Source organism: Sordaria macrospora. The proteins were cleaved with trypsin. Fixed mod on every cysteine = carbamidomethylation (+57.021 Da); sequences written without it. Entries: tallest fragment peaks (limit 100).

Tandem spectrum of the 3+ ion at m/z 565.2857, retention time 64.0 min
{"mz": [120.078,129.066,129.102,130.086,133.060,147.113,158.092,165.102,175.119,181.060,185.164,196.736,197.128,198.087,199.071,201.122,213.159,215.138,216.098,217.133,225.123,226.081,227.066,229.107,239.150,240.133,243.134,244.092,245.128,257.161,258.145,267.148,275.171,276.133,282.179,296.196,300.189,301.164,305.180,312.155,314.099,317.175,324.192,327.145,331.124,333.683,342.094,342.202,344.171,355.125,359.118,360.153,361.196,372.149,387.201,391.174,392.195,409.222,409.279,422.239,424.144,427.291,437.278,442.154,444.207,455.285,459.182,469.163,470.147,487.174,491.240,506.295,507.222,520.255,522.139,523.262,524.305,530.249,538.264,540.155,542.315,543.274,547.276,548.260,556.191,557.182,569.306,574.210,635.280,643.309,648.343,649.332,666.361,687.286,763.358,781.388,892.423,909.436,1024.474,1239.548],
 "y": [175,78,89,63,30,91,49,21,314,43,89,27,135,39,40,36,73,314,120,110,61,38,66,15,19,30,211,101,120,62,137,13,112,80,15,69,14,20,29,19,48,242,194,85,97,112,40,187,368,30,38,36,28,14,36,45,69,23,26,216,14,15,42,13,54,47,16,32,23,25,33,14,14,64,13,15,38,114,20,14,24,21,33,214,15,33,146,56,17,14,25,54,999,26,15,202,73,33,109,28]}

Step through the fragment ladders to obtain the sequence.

The 3+ precursor at m/z 565.2857 corresponds to a neutral mass of 1692.835 Da.

y series, C-terminal end first, starting from the mass of water plus a proton (19.018):
y1 147.113: +128.095 = K
y2 275.171: +128.058 = Q
y3 422.239: +147.068 = F
y4 569.306: +147.067 = F
y5 666.361: +97.055 = P
y6 781.388: +115.027 = D
y7 909.436: +128.048 = Q
y8 1024.474: +115.038 = D
y10 1239.548: +215.074 = a gap that could be N + T, or Q + S
Step from the final y ion to the whole peptide (MH+): 454.29 = an open gap

b-ion series, N-terminus onward, starting at 1.007 (a proton):
b2 243.134: +242.127 = a gap that could be E + L/I, or K + N
b3 342.202: +99.068 = V
b4 455.285: +113.083 = L/I
b5 542.315: +87.030 = S

From b 542.315, y 1024.474 and the neutral mass: 128.06 = Q

So far the sequence reads {242.127}VLSQDQDPFFQK, with masses in place of the unread parts. Mass does not tell L from I, so L stands for either.

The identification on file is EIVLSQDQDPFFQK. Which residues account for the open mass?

EI accounts for the 242.127 gap (calc. 242.127).
Whole peptide: calculated 1692.836 Da, measured 1692.835.

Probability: 99%
Peak annotations: 666.361 -> y5; 215.138 -> a2; 422.239 -> y3; 243.134 -> b2; 781.388 -> y6; 324.192 -> b3-H2O; 342.202 -> b3; 120.078 -> Imm-F; 569.306 -> y4; 258.145 -> y2-NH3; 245.128 -> int(PF); 216.098 -> int(SQ); 333.683 -> y5²⁺; 275.171 -> y2; 217.133 -> int(PF-CO); 1024.474 -> y8; 244.092 -> int(QD); 331.124 -> int(SQD); 147.113 -> y1; 129.102 -> y1-H2O; 185.164 -> int(IV-CO); 276.133 -> int(FQ); 892.423 -> y7-NH3; 213.159 -> int(IV); 392.195 -> int(PFF); 520.255 -> int(PFFQ); 130.086 -> y1-NH3; 257.161 -> y2-H2O; 225.123 -> b2-H2O; 649.332 -> y5-NH3; 444.207 -> int(LSQD); 455.285 -> b4; 437.278 -> b4-H2O; 198.087 -> int(SQ-H2O); 524.305 -> b5-H2O; 359.118 -> int(DQD); 360.153 -> int(DPF); 201.122 -> int(LS); 909.436 -> y7; 1239.548 -> y10; 487.174 -> int(QDQD); 542.315 -> b5; 459.182 -> int(SQDQ); 427.291 -> a4; 282.179 -> int(VLS-H2O); 372.149 -> int(QDQ); 507.222 -> int(DPFF); 300.189 -> int(VLS)